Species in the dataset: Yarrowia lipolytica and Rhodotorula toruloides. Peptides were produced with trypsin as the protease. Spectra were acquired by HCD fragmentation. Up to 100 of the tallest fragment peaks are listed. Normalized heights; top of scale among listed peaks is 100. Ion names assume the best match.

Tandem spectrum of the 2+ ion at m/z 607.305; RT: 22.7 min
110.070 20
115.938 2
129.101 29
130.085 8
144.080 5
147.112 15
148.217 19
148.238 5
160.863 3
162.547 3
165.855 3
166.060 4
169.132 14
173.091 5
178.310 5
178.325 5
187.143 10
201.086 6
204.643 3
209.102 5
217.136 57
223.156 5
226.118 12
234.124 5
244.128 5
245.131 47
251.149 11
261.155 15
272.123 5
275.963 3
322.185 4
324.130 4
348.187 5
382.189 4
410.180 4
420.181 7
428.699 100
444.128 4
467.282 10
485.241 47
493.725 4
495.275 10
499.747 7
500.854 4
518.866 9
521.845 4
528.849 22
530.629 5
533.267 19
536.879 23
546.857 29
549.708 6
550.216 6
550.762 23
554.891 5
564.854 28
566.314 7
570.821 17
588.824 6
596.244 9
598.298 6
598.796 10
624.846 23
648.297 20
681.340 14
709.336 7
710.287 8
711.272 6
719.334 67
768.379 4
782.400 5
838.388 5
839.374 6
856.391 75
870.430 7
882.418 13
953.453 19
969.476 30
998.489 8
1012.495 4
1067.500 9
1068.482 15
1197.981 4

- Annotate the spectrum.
  428.699: y8++
856.391: y8
719.334: y7
217.136: a2
485.241: y9++
245.131: b2
969.476: y9
129.101: y1-H2O
550.762: y10++
648.297: y6
110.070: imm(H)
533.267: y5
953.453: b9
261.155: y2
147.112: y1
681.340: b6
882.418: b8
251.149: internal IH
467.282: a4
495.275: b4
598.796: prec-NH3++
1067.500: b10
130.085: y1-NH3
566.314: b5
420.181: y8-NH3++
598.298: prec-H2O++
839.374: y8-NH3
244.128: y2-NH3
223.156: internal IH-CO
209.102: internal HA
838.388: y8-H2O
382.189: internal MIH
768.379: b7
322.185: internal IHA
324.130: internal HAD

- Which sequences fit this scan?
  IMIHADSNANK
Confidence: 0.99

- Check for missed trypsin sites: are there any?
  None present.

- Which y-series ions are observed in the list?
  y1, y2, y5, y6, y7, y8, y9 and y10.

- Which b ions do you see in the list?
  b2, b4, b5, b6, b7, b8, b9 and b10.